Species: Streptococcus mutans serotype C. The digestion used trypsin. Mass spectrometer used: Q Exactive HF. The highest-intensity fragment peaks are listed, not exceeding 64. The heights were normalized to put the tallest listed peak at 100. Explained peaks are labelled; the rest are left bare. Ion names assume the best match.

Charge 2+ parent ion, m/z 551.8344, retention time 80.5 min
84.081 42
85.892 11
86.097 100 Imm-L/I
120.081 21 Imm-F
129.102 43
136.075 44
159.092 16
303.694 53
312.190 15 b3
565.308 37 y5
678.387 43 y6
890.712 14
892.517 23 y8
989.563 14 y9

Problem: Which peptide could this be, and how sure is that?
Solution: IPTIIATFAR (almost certain)

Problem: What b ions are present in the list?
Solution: b3.